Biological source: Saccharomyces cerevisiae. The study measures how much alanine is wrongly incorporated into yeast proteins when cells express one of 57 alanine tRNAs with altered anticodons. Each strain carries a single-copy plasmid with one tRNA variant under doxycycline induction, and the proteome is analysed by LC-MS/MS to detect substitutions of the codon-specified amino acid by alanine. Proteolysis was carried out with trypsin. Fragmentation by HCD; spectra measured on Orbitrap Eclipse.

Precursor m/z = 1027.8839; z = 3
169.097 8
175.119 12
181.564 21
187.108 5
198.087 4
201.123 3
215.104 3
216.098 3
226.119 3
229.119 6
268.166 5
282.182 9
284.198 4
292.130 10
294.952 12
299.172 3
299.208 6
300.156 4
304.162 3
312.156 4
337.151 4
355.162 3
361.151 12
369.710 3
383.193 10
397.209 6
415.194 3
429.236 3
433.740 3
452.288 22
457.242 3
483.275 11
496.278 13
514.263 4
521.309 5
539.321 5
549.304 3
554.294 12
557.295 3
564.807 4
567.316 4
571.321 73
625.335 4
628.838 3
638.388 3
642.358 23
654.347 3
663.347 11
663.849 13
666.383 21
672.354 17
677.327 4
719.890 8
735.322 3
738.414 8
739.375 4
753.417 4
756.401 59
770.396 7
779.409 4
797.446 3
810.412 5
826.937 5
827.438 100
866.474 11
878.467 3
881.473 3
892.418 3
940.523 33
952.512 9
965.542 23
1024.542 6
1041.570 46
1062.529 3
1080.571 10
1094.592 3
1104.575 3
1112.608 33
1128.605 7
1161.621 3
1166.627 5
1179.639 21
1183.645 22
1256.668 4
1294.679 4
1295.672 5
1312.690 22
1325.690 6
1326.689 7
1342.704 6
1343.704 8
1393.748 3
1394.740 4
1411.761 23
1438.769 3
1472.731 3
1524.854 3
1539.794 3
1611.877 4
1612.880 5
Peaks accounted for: 169.097 = internal PA, 175.119 = y1, 187.108 = a2, 198.087 = internal SQ-H2O, 201.123 = internal SI, 215.104 = b2, 216.098 = internal SQ, 229.119 = internal VE, 268.166 = internal PK(ac), 282.182 = internal PAL, 284.198 = internal LK(ac), 292.130 = internal YQ, 299.172 = internal AQV, 300.156 = internal K(ac)E, 304.162 = y2, 312.156 = b3, 383.193 = b4, 397.209 = internal PK(ac)E, 415.194 = internal SQAQ, 429.236 = internal SIVE, 452.288 = internal PALK(ac), 457.242 = y3-NH3, 496.278 = b5, 539.321 = internal PALK(ac)S, 554.294 = y4-NH3, 571.321 = y4, 625.335 = y5-NH3, 638.388 = a6, 642.358 = y5, 663.347 = b12-NH3 2+, 663.849 = b12-NH3 2+ 13C, 666.383 = b6, 739.375 = y6-NH3, 753.417 = b7, 756.401 = y6, 770.396 = b14-H2O 2+, 810.412 = y7-NH3, 826.937 = b15-H2O 2+, 827.438 = y7, 881.473 = b8, 940.523 = y8, 952.512 = b9, 1024.542 = y9-NH3, 1041.570 = y9, 1080.571 = b10, 1094.592 = y10-H2O, 1112.608 = y10, 1161.621 = b11-H2O, 1166.627 = y11-NH3, 1179.639 = b11, 1183.645 = y11, 1294.679 = y12-H2O, 1295.672 = y12-NH3, 1312.690 = y12, 1342.704 = b12, 1343.704 = b12 13C, 1393.748 = y13-H2O, 1394.740 = y13-NH3, 1411.761 = y13, 1524.854 = y14, 1539.794 = b14-H2O, 1611.877 = y15, 1612.880 = y15 13C
Top candidate: DVPALK(ac)SQAQVYQSIVEAATLANAPK(ac)ER
Confidence in the match: 90%
Formula: C135H221N37O45
Calculated monoisotopic mass: 3080.6142 Da
Error: +5.1 ppm
Explained intensity: 77%
From protein: General negative regulator of transcription subunit 1 (CDC39, P25655)